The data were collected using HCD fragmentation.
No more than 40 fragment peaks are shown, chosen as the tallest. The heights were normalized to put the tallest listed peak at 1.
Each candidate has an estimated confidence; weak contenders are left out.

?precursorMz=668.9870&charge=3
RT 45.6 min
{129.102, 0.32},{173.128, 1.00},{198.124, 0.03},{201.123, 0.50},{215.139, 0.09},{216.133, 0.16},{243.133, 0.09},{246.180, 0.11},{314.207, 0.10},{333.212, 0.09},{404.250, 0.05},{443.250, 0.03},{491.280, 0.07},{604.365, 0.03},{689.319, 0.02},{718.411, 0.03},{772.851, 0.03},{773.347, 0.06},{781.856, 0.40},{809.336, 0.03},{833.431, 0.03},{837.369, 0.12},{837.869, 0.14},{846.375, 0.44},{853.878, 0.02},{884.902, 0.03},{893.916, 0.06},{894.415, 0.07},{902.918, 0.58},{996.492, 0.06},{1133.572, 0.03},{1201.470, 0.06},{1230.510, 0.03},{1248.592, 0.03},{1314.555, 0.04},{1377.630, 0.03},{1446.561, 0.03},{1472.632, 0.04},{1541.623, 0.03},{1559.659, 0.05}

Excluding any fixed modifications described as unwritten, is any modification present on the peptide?
Yes, list deamidation on N11.

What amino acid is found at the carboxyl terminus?
The residue is valine (V).

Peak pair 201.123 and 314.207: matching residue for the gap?
Observed 113.084, residue mass 113.084, matched to leucine or isoleucine (L/I).

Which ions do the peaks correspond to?
a2 (173.128); int(SK-H2O) (198.124); b2 (201.123); int(LE-CO) (215.139); int(SK) (216.133); int(LE) (243.133); y2 (246.180); b3 (314.207); y3 (333.212); y4 (404.250); b4 (443.250); y5 (491.280); y6 (604.365); y12++ (689.319); y7 (718.411); y14-H2O++ (772.851); y14-NH3++ (773.347); y14++ (781.856); y8 (833.431); y15-H2O++ (837.369); y15-NH3++ (837.869); y15++ (846.375); y16-H2O++ (893.916); y16-NH3++ (894.415); y16++ (902.918); y9 (996.492); y10 (1133.572); y11 (1248.592); y12 (1377.630)

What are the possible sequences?
SLLEGQEDHYN(+0.98)NLSASKV (confidence 90%); SLLEGQEDHYNN(+0.98)LSASKV (confidence 10%)

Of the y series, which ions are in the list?
y2, y3, y4, y5, y6, y7, y8, y9, y10, y11, y12, y14, y15 and y16.

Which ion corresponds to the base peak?
That's a2 at m/z 173.128, in other words the first 2 residues (SL), charge 1+, minus CO.

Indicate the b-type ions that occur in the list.
b2, b3 and b4.

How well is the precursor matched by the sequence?
The calculated m/z equals 668.9885; accordingly, the error equals -2.2 ppm.